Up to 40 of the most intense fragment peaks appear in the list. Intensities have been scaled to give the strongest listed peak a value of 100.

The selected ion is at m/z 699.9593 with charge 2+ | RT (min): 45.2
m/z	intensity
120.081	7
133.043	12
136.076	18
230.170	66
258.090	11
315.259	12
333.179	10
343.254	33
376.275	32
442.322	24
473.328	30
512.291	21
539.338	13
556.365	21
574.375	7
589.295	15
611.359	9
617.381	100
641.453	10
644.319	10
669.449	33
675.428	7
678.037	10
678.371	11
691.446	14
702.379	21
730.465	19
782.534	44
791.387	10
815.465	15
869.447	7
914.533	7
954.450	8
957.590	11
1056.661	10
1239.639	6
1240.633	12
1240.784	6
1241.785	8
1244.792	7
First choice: [+229.1629]-LVNIIPGSK[+229.1629], 0.99
Monoisotopic mass: 1397.9012 Da; Precursor error: +2.0 ppm; Explained intensity: 61%; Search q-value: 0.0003; Observed mass: 1397.904 Da; Order not shown by the fragments: P6-S8
Identified fragments:
230.170,cleaved tag
315.259,a1
343.254,b1
376.275,y1
442.322,b2
539.338,b3-17
556.365,b3
617.381,y4
641.453,a4
669.449,b4
691.446,precursor-17^2
730.465,y5
782.534,b5
957.590,y7
1056.661,y8

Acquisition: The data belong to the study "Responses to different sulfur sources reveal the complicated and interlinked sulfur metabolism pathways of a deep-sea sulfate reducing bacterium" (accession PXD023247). The sample was obtained from Oceanidesulfovibrio marinus. Sample details: run type: fraction series; strain: CS1; material: cells. Protease for the digest: trypsin. Spectra were acquired by HCD fragmentation; the instrument was Q Exactive Plus.